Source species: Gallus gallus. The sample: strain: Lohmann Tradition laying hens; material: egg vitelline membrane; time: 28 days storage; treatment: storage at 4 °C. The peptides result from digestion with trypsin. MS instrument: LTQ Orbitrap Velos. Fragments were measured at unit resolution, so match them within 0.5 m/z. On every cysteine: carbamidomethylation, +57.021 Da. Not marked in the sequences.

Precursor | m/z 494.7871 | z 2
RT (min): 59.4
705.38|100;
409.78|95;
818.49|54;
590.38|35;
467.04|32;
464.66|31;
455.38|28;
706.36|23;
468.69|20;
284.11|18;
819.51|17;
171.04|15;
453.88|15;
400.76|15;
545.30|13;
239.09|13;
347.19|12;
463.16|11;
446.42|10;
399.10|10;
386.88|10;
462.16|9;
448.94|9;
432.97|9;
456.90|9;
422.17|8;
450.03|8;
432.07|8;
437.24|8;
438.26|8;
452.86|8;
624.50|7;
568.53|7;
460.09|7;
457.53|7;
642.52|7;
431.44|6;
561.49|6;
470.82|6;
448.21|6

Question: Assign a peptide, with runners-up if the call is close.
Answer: GLIDGSVSIK
ID confidence: confident, 99%
Lower-ranked matches: none

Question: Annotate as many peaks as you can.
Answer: {"y3 +SIK": 347.19, "y4 +V": 446.42, "y6 +GS": 590.38, "y7 +D": 705.38, "y8 +I": 818.49, "y8²⁺": 409.78, "b2 +GL": 171.04, "b3 +I": 284.11, "b4 +D": 399.10, "b7 +GSV": 642.52, "b7-H2O": 624.50, "y7 isotope": 706.36, "y8 isotope": 819.51}

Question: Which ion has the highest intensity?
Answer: The ion at m/z 705.38 is y7, corresponding to the last 7 residues (DGSVSIK), charge 1+.

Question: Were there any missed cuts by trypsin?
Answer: None.

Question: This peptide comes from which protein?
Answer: Polymeric immunoglobulin receptor (PIGR, A0A8V1ACV0), residues 52 to 61.

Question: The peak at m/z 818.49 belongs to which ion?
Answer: Ion: y8. m/z: 818.49. Corresponds to the last 8 residues (IDGSVSIK), charge 1+.